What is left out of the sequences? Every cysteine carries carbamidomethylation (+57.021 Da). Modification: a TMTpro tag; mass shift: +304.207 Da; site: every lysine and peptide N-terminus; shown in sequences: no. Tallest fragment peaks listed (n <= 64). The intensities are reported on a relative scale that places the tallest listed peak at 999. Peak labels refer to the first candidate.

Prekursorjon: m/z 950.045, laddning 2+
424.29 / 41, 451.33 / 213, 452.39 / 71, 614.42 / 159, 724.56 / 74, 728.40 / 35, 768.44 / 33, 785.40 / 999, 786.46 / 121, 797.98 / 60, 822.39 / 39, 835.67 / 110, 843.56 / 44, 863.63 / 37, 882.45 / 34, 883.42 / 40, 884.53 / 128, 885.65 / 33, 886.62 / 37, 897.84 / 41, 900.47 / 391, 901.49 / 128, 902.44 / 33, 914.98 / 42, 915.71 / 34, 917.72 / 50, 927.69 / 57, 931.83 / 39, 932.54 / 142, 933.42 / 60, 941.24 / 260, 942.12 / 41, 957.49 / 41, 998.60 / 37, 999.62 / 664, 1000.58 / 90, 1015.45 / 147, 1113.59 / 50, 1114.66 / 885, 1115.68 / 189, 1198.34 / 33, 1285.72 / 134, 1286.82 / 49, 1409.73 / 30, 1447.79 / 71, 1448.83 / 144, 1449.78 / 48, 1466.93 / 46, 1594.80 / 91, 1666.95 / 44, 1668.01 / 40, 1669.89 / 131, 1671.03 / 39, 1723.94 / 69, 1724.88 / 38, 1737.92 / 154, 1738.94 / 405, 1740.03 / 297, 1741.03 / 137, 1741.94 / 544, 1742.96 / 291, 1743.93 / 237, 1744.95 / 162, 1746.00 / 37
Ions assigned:
a1+	424.29
y1+	451.33
y2+	614.42
y7++	724.56
y3+	728.40
y4-NH3+	768.44
y4+	785.40
y4+ isotope	786.46
y5-H2O+	882.45
y5-NH3+	883.42
b2+	884.53
b2+ isotope	885.65
y5+	900.47
y5+ isotope	901.49
p-H2O++	941.24
y6-NH3+	998.60
b3+	999.62
b3+ isotope	1000.58
y6+	1015.45
b4+	1114.66
b4+ isotope	1115.68
b6+	1285.72
b6+ isotope	1286.82
y7+	1447.79
b7+	1448.83
b7+ isotope	1449.78
Candidate sequences:
1. FKDDGNYK - 99%
Modifications: only the fixed ones
Chemical formula: C68[13C]21H138N14[15N]6O24
Calculated mass: 1898.0719 Da
Backbone bonds with an ion: 7 of 7
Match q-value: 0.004
Protein's organism: Aequorea victoria
Peptide ends: one end was not made by the enzyme
Order not fixed by the main ion series: none

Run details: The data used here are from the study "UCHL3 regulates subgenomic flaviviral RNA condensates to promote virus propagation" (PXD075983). Organism of origin: Homo sapiens. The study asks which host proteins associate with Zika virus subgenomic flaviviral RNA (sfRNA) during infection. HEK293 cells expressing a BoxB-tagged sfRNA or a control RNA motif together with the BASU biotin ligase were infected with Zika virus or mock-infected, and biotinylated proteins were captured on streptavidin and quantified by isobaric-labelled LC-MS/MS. The sample: strain: HEK293; material: streptavidin pulldown of cell lysate; extract: biotinylated proteins (BASU proximity labelling, streptavidin enrichment); mixed conditions: ZIKV sfRNA-BoxB or control RNA motif, Zika virus or mock infection. Proteolysis: trypsin. For these measurements the instrument was Q Exactive HF and fragmentation was done by CID. Expect fragment mass errors of up to 0.5 m/z.